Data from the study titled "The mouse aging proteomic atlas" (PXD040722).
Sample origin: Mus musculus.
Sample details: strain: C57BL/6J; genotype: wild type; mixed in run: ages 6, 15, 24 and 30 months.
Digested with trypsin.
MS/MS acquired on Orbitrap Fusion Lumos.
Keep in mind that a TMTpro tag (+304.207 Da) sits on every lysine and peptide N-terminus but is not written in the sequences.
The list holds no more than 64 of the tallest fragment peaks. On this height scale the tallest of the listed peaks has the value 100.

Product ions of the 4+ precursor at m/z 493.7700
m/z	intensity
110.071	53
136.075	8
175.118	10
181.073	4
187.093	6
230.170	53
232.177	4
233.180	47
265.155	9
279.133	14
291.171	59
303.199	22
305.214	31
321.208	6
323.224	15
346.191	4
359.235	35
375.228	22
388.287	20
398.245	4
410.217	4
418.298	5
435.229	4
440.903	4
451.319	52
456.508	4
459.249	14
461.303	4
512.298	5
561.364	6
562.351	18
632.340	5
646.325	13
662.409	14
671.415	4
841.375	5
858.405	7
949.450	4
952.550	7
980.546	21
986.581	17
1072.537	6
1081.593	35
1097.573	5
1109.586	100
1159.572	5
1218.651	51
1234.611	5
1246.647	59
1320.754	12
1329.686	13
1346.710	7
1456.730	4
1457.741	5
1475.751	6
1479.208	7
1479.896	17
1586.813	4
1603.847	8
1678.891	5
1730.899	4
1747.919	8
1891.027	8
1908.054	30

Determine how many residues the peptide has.
The peptide has 10 residues.

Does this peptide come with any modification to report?
Yes; oxidation on M8.

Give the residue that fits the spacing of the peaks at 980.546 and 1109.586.
Gap: 129.040 | Match: glutamate (E) | Residue mass: 129.043

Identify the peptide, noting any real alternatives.
#1 IRNYEEHM[Oxidation]QK, probability 99%

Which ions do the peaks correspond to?
mz,ion
1109.59,b6
1246.65,b7
110.07,immonium H
451.32,y1
1218.65,a7
1081.59,a6
305.21,whole tag
980.55,b5
562.35,y2-17
662.41,y3-64
1329.69,b8-64
136.08,immonium Y
952.55,a5
561.36,y2-18
418.30,b1
1457.74,b9-64
671.42,b3-17

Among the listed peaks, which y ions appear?
y1.

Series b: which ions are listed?
b1, b5, b6 and b7.

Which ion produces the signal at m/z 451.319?
m/z 451.319 is identified as y1, representing the last residue (K), charge 1+.

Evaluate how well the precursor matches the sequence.
The calculated m/z equals 493.7696; accordingly, the error equals +0.8 ppm.